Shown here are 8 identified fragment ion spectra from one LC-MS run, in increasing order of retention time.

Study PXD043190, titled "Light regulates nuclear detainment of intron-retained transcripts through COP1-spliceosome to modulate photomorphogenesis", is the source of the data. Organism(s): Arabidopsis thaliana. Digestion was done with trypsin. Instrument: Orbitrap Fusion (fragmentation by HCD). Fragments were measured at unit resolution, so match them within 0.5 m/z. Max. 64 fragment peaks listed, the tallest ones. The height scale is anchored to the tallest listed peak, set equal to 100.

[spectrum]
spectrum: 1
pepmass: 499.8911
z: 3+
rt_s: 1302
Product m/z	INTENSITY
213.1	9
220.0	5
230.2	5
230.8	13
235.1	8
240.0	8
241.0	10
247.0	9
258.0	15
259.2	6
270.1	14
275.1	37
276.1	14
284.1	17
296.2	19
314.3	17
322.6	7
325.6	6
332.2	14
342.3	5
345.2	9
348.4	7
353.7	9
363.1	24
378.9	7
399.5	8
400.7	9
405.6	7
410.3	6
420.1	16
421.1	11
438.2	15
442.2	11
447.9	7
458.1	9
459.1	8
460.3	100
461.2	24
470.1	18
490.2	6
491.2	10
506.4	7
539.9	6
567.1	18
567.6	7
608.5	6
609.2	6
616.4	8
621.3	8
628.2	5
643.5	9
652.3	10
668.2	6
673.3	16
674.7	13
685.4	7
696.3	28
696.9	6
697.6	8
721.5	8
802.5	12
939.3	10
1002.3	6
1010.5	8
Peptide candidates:
- HHYEEEGGVPSEK: confident
PTMs: none
Calculated monoisotopic mass: 1496.6532 Da
Error: -1.1 ppm
Backbone bonds with an ion: 9 of 12
Peaks accounted for: y3 = 363.1, y4 = 460.3, y4^2+ = 230.8, y6 = 616.4, y7 = 673.3, y8 = 802.5, b2 = 275.1, b3 = 438.2, b4 = 567.1, b4^2+ = 284.1, b5 = 696.3, b8 = 939.3, b8^2+ = 470.1, y3-H2O = 345.2, b3-H2O = 420.1, a2 = 247.0, a3 = 410.3, y4 isotope = 461.2

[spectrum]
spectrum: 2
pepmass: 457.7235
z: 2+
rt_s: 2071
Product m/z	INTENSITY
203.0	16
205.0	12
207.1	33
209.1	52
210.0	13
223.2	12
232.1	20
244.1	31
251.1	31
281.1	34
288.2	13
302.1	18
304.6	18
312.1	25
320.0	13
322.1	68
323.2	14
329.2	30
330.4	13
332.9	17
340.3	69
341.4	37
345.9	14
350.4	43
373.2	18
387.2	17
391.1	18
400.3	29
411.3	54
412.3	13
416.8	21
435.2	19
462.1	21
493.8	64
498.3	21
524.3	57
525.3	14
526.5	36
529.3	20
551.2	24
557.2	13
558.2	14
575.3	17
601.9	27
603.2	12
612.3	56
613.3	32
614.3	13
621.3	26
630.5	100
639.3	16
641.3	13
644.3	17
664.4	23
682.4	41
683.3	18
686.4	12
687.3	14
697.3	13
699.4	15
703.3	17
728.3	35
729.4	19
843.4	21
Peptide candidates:
- ADGM(+15.99)IAHLA: confident
PTMs: oxidation on M4
Calculated monoisotopic mass: 913.4328 Da
Error: -0.3 ppm
Backbone bonds with an ion: 7 of 8
Peaks accounted for: y2 = 203.0, y3 = 340.3, y4 = 411.3, y5 = 524.3, y7 = 728.3, y8 = 843.4, b3 = 244.1, b4 = 391.1, b6 = 575.3, y3-H2O = 322.1, b4-H2O = 373.2, b6-H2O = 557.2, y4 isotope = 412.3, y5 isotope = 525.3, y7 isotope = 729.4

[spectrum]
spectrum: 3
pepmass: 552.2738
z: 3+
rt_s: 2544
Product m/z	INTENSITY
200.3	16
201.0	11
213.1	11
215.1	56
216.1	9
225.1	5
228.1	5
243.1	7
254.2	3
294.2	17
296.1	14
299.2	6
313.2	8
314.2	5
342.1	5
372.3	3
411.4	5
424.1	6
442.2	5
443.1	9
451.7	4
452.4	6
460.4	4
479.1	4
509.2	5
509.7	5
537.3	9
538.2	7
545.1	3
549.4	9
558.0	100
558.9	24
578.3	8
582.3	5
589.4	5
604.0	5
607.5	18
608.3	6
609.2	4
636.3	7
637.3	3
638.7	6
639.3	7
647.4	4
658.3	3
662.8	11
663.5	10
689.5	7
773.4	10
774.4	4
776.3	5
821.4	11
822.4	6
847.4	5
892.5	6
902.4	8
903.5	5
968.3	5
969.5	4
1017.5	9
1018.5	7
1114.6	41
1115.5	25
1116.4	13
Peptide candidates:
- EIAQVPDEHVNEFK: confident
PTMs: none
Calculated monoisotopic mass: 1653.7999 Da
Error: -0.2 ppm
Backbone bonds with an ion: 9 of 13
Peaks accounted for: y2 = 294.2, y4 = 537.3, y5 = 636.3, y6 = 773.4, y7 = 902.4, y7^2+ = 451.7, y8 = 1017.5, y9 = 1114.6, y9^2+ = 558.0, y10^2+ = 607.5, b2 = 243.1, b2-H2O = 225.1, a2 = 215.1, y5 isotope = 637.3, y6 isotope = 774.4, y7 isotope = 903.5, y8 isotope = 1018.5, y9 isotope = 1115.5

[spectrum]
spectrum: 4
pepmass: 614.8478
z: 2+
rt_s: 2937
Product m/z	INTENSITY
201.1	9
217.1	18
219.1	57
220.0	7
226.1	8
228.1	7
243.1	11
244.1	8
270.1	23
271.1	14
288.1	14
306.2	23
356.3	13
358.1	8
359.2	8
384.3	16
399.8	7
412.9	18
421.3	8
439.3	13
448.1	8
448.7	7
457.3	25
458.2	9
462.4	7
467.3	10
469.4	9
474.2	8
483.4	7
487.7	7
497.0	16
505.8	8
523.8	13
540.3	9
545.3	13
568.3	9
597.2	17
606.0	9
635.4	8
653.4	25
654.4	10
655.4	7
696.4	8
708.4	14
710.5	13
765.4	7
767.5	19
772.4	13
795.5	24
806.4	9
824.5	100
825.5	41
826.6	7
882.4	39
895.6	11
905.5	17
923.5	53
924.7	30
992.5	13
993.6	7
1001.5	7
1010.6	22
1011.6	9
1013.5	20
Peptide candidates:
- GGLKTPVGGGVSSL: confident
PTMs: none
Calculated monoisotopic mass: 1227.6823 Da
Error: -1.0 ppm
Backbone bonds with an ion: 9 of 13
Peaks accounted for: y2 = 219.1, y3 = 306.2, y9 = 772.4, y11 = 1001.5, b3 = 228.1, b4 = 356.3, b5 = 457.3, b7 = 653.4, b8 = 710.5, b9 = 767.5, b10 = 824.5, b11 = 923.5, b12 = 1010.6, b12^2+ = 505.8, y3-H2O = 288.1, b5-H2O = 439.3, b7-H2O = 635.4, b11-H2O = 905.5, b12-H2O = 992.5, p-H2O^2+ = 606.0, b5 isotope = 458.2, b7 isotope = 654.4, b10 isotope = 825.5, b11 isotope = 924.7, b12 isotope = 1011.6

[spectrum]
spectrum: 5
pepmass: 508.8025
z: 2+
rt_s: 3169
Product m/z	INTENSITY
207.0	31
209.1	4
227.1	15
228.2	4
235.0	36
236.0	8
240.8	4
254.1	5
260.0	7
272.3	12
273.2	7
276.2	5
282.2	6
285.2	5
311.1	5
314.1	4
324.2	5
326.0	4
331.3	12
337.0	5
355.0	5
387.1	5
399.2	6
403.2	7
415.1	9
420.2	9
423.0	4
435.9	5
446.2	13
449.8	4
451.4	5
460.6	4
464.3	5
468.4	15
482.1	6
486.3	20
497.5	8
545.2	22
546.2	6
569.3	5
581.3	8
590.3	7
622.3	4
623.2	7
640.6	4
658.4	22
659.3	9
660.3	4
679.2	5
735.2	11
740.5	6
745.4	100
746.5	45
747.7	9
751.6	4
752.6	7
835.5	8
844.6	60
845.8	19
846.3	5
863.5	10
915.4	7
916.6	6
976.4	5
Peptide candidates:
- TAVSIVDAIK: confident
PTMs: none
Calculated monoisotopic mass: 1015.5914 Da
Error: -0.9 ppm
Backbone bonds with an ion: 7 of 9
Peaks accounted for: y3 = 331.3, y4 = 446.2, y5 = 545.2, y6 = 658.4, y7 = 745.4, y8 = 844.6, y9 = 915.4, b3 = 272.3, b3-H2O = 254.1, y5 isotope = 546.2, y6 isotope = 659.3, y7 isotope = 746.5

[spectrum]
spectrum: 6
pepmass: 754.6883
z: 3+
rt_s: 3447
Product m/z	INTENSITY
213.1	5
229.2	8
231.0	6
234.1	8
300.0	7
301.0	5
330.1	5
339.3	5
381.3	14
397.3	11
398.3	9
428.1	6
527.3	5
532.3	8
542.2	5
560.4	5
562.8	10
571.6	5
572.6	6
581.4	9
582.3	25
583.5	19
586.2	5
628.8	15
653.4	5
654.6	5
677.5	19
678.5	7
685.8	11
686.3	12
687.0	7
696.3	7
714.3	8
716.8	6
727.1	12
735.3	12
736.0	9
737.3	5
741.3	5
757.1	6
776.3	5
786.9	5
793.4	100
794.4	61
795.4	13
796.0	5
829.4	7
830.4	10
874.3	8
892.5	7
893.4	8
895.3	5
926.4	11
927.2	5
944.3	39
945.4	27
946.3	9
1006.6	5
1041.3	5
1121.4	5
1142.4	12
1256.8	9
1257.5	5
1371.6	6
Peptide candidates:
- N(+0.98)DVVREDDPTNNVPDSIFSK: probable
PTMs: deamidation on N1
Calculated monoisotopic mass: 2261.0448 Da
Error: -0.8 ppm
Backbone bonds with an ion: 12 of 19
Peaks accounted for: y2 = 234.1, y3 = 381.3, y5 = 581.4, y7 = 793.4, y7^2+ = 397.3, y8 = 892.5, y9 = 1006.6, b2 = 231.0, b3 = 330.1, b6 = 714.3, b7 = 829.4, b8 = 944.3, b10 = 1142.4, b11^2+ = 628.8, b12^2+ = 685.8, b13^2+ = 735.3, y15-H2O^2+ = 830.4, b2-H2O = 213.1, b8-H2O = 926.4, b10-H2O^2+ = 562.8, y7 isotope = 794.4, b8-H2O isotope = 927.2, b8 isotope = 945.4

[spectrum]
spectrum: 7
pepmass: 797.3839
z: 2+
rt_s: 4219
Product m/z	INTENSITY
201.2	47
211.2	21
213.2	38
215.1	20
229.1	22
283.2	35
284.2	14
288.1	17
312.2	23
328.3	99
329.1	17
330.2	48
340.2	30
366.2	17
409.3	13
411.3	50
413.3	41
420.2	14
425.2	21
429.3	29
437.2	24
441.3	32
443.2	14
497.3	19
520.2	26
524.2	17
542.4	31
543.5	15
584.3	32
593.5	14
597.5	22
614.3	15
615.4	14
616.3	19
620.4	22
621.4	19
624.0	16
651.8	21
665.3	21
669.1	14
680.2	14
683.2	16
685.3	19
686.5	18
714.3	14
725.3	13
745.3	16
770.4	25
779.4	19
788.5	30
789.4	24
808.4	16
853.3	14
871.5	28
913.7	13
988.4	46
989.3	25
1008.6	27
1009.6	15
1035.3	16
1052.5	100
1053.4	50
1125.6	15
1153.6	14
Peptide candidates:
- VIDITPGPNAM(+15.99)WTY: confident
PTMs: oxidation on M11
Calculated monoisotopic mass: 1592.7545 Da
Error: -0.8 ppm
Backbone bonds with an ion: 7 of 13
Peaks accounted for: y2 = 283.2, y4 = 616.3, y9 = 1052.5, y10 = 1153.6, b2 = 213.2, b3 = 328.3, b4 = 441.3, b5 = 542.4, b11 = 1125.6, a4 = 413.3, p-H2O^2+ = 788.5, b5 isotope = 543.5, y9 isotope = 1053.4

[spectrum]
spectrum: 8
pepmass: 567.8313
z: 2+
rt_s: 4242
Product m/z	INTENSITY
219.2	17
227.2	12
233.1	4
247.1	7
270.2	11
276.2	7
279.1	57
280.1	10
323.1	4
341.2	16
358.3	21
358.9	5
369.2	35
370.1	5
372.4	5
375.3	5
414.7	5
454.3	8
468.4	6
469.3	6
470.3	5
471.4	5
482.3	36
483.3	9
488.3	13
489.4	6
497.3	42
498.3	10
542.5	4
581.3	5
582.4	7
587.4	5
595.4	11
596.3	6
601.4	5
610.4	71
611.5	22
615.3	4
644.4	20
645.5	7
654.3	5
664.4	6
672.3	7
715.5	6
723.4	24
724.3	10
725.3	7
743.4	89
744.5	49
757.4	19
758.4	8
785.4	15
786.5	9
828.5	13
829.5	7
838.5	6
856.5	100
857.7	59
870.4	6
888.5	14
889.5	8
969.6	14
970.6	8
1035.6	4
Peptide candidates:
- VFKPDGVILF: confident
PTMs: none
Calculated monoisotopic mass: 1133.6485 Da
Error: -0.4 ppm
Backbone bonds with an ion: 8 of 9
Peaks accounted for: y2 = 279.1, y8 = 888.5, y9 = 1035.6, b2 = 247.1, b3 = 375.3, b5 = 587.4, b6 = 644.4, b7 = 743.4, b8 = 856.5, b9 = 969.6, y8-H2O = 870.4, b3-NH3 = 358.3, b4-H2O = 454.3, b8-H2O = 838.5, a2 = 219.2, a7 = 715.5, a8 = 828.5, b7 isotope = 744.5, b8 isotope = 857.7, y8 isotope = 889.5, b9 isotope = 970.6